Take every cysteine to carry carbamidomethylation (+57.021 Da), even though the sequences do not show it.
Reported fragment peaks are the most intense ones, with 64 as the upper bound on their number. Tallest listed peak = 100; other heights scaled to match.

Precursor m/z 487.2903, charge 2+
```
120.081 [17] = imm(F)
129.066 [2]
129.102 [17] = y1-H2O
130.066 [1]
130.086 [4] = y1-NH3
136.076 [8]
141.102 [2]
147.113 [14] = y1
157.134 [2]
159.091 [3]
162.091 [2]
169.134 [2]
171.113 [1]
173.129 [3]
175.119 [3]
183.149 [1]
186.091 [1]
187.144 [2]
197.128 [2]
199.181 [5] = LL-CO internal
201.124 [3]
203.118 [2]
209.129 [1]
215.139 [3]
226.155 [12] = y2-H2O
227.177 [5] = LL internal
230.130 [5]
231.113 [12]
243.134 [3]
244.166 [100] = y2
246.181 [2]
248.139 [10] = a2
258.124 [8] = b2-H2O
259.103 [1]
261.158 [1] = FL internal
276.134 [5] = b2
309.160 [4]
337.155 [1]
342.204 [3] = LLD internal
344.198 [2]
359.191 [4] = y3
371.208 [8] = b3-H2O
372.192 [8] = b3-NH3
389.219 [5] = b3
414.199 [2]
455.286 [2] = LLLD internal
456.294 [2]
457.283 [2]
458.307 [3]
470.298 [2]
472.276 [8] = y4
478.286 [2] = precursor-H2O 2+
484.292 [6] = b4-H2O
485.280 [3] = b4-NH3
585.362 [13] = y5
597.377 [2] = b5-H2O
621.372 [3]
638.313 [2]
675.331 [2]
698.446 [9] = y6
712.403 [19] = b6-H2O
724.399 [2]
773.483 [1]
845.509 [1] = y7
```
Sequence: QFLLLDPK [99%]
Mods: none; Chemical formula: C47H76N10O12; Monoisotopic mass: 972.5644 Da; Mass error: +1.7 ppm

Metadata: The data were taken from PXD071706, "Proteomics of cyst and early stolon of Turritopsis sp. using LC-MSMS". Experimental condition: organism: Turritopsis sp; material: early stolon; treatment: mechanical injury. Digestion was done with trypsin. Acquisition details: instrument LTQ Orbitrap, fragmentation HCD.